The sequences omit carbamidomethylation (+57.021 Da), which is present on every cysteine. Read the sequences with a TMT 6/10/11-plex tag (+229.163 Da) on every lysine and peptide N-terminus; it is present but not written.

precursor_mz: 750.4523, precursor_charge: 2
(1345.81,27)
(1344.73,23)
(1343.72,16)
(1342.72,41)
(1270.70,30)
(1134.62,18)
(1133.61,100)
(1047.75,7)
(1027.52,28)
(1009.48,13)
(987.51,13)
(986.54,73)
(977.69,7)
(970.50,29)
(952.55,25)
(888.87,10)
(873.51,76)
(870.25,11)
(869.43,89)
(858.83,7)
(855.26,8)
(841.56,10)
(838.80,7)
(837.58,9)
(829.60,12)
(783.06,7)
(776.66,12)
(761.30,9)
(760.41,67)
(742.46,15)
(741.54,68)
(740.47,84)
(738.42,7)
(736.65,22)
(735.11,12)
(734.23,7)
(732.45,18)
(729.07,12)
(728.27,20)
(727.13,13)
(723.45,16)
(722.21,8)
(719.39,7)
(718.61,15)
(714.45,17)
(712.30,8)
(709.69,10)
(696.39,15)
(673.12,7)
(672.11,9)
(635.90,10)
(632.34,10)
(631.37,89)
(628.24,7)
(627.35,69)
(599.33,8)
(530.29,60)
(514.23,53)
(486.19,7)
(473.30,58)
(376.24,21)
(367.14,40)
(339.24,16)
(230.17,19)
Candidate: HFLIETGPK, 99%
Modifications: only the fixed ones
Chemical formula: C65[13C]8H116N14[15N]2O17
Error: -0.9 ppm
Bond coverage: 8 of 8
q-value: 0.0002
Protein match: Tensin-2 (TNS2, Q63HR2)
Residues: 1201-1209
Protein's organism: Homo sapiens
Neutral mass: 1498.890 Da
Matched peaks:
a1	339.24
b1	367.14
y1	376.24
y2	473.30
a2	486.19
b2	514.23
y3	530.29
a3	599.33
b3	627.35
b3+i	628.24
y4	631.37
y4+i	632.34
b4	740.47
y5	760.41
y5+i	761.30
b5	869.43
b5+i	870.25
y6	873.51
b6-H2O	952.55
b6	970.50
y7	986.54
y7+i	987.51
b7-H2O	1009.48
b7	1027.52
y8	1133.61
y8+i	1134.62

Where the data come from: Taxonomy: Homo sapiens. The study engineers an Fc-based transport vehicle binding CD98hc (SLC3A2) to carry antibodies across the blood-brain barrier, and characterises its kinetics and biodistribution in knock-in mice and cynomolgus monkeys. These runs are TMT-multiplexed proteomics of isolated brain vessels (capillaries), likely used to profile membrane transporter targets such as CD98hc at the blood-brain barrier. The runs are two TMT sets, each split into 8 high-pH fractions. Proteolysis was carried out with trypsin. Instrument used: Orbitrap Fusion. Fragmentation used: CID. Fragment masses are of low resolution, good to about 0.5 m/z.